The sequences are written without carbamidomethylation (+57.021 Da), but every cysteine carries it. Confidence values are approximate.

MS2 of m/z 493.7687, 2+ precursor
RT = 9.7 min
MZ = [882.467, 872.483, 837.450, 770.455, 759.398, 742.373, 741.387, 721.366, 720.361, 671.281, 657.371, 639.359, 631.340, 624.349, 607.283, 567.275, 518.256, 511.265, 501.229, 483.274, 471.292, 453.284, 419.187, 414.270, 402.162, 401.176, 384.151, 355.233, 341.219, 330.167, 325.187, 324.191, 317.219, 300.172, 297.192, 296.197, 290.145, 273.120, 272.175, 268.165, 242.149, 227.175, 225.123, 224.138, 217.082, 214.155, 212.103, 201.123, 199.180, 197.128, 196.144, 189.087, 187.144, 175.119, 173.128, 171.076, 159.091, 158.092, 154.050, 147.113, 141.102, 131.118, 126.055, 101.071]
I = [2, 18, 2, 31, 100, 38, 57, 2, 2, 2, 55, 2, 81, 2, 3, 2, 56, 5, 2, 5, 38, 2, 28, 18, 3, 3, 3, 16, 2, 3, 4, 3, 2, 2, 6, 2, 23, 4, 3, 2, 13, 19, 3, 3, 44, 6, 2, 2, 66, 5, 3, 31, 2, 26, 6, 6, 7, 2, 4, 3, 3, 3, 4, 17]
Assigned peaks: 657.371 is y6; 217.082 is b2; 471.292 is y5; 189.087 is a2; 770.455 is y7; 414.270 is y4; 159.091 is imm. W; 325.187 is int GPGL; 330.167 is b3; 147.113 is y1; 882.467 is y8-NH3; 212.103 is int GPG; 317.219 is y3; 268.165 is int PGL
Possible sequences:
1) SEIWGPGLK | very strong, 99%
Molecular formula: C46H71N11O13; Share of listed intensity explained: 26%; Bond coverage: 6 of 8; Observed mass: 985.523 Da

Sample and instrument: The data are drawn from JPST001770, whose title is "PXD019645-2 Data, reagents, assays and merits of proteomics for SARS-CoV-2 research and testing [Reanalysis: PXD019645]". Peptides were produced with trypsin as the protease. The instrument used was Orbitrap Fusion Lumos.